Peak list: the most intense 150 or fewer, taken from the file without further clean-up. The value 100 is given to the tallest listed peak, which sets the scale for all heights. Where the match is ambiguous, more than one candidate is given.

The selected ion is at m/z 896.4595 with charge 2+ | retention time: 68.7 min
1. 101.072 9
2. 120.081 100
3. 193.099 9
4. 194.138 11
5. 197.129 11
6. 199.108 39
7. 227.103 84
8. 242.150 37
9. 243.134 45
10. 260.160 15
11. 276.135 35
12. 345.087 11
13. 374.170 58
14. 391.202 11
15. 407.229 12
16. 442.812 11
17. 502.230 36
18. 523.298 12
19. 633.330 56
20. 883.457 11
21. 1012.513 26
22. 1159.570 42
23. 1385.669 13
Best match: LTGK[Label:13C(6)15N(2)]DVNFEFPEFQL (strong, 90%)
Mods: a heavy SILAC label on K4
Formula: C78[13C]6H122N16[15N]2O25
Cleavages seen: 5 of 14
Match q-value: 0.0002
Source protein: Small ribosomal subunit protein eS7 (RPS7, P62081)
Neutral mass: 1790.904 Da
Peak labels: [(260.160, "y2"), (407.229, "y3"), (633.330, "y5"), (523.298, "b5"), (1012.513, "b9"), (1159.570, "b10"), (1385.669, "b12"), (242.150, "y2-H2O"), (243.134, "y2-NH3"), (197.129, "b2-H2O"), (194.138, "int(GK[Label:13C(6)15N(2)])"), (199.108, "int(PE-CO)"), (227.103, "int(PE)"), (276.135, "int(FQ)"), (374.170, "int(EFP)"), (502.230, "int(PEFQ)"), (101.072, "immonium Q"), (120.081, "immonium F")]

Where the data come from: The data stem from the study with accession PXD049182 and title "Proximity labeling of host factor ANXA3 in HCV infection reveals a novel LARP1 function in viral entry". Peptides were generated by digestion with trypsin. Run on Q Exactive, fragmented with HCD.